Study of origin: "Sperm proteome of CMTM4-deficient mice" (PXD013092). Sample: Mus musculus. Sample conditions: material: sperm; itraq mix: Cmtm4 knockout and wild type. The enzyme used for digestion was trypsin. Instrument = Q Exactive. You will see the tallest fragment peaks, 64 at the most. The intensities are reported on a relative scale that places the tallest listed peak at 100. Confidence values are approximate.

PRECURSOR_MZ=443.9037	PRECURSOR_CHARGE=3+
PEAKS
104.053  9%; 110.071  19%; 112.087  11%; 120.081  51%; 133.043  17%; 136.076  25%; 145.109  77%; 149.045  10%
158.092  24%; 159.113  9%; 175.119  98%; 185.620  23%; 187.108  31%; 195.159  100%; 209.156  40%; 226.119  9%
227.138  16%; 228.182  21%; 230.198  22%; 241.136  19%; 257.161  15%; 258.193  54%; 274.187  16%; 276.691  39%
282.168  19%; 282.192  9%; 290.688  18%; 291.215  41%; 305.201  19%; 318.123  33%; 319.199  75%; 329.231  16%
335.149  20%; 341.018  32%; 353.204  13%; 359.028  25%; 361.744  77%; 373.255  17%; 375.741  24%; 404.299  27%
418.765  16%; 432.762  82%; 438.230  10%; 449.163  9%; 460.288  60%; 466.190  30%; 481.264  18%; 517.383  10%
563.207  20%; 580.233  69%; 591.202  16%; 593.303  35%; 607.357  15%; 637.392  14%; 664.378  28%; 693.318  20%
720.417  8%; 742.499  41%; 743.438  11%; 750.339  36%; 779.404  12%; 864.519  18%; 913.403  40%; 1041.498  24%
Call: (itraq4)-K(itraq4)YGLNMC(cam)R - 0.99
Calculated mass: 1328.6937 Da
Precursor mass error: -3.3 ppm
Bond coverage: 7 of 7
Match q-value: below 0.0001
From protein: Small ribosomal subunit protein uS14 (Rps29, P62274)
Residues: 33-40
Neutral mass: 1328.689 Da
Ions assigned: {"104.053": "Imm-M", "112.087": "Imm-R-NH3", "133.043": "Imm-C(cam)", "136.076": "Imm-Y", "145.109": "tag ion", "158.092": "y1-NH3", "175.119": "y1", "209.156": "b1 2+", "290.688": "b2 2+", "318.123": "y2-NH3", "319.199": "b3 2+", "335.149": "y2", "375.741": "b4 2+", "432.762": "b5 2+", "438.230": "prec-NH3 3+", "449.163": "y3-NH3", "466.190": "y3", "563.207": "y4-NH3", "580.233": "y4", "637.392": "b3", "693.318": "y5", "750.339": "y6", "864.519": "b5", "913.403": "y7"}